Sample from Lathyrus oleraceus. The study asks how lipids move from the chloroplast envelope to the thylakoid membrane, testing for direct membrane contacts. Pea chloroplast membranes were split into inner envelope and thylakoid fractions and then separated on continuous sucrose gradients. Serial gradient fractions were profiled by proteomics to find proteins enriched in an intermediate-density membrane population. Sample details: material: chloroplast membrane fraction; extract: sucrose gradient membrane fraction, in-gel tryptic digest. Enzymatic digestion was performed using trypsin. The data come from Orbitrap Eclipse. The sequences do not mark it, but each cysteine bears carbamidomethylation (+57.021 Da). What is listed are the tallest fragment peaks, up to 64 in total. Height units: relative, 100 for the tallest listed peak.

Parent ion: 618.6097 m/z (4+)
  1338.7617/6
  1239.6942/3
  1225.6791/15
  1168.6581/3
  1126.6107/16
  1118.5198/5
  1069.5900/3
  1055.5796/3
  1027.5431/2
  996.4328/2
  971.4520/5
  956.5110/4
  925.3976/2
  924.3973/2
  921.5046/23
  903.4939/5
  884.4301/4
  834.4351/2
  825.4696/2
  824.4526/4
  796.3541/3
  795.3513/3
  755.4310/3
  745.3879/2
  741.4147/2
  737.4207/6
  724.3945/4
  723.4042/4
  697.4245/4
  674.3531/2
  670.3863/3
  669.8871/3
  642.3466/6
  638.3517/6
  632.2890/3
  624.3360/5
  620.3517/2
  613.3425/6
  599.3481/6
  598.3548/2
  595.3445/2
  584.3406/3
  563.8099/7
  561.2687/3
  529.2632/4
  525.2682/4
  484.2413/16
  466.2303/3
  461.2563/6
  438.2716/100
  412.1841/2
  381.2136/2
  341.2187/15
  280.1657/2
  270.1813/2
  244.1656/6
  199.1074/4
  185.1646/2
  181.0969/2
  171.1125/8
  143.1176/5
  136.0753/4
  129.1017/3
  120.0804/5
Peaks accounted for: 244.17 [y2]; 341.22 [y3]; 438.27 [y4]; 624.34 [y6]; 723.40 [y7]; 824.45 [y8]; 921.50 [y9]; 461.26 [y9^2]; 171.11 [b2]; 270.18 [b3]; 584.34 [b6]; 697.42 [b7]; 1069.59 [b10]; 1126.61 [b11]; 563.81 [b11^2]; 1225.68 [b12]; 613.34 [b12^2]; 1338.76 [b13]; 669.89 [b13^2]; 129.10 [y1-18]; 903.49 [y9-18]; 143.12 [a2]; 181.10 [internal PT-18]; 199.11 [internal PT]; 484.24 [internal PTVAD]; 670.39 [b13^2 13C]
Likeliest peptide: VAVNSLLKDEGVLVIPTVADPPPK (confident)
Mods: none | Elemental formula: C113H191N27O34 | Error: +2.0 ppm | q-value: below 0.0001 | From protein: Translocon at the outer membrane of chloroplasts 64 (TOC64, Q9MUK5) | Residues: 364-387 | Organism: Pisum sativum | Measured neutral mass: 2470.410 Da
Further peaks fit a co-eluting peptide: LPGEQIVFSCETLFSK, charge 3, m/z 618.98; its peaks: 381.21 [y3]; 525.27 [b5]; 595.34 [y5]; 638.35 [b6]; 737.42 [b7]; 971.45 [y8]; 1118.52 [y9]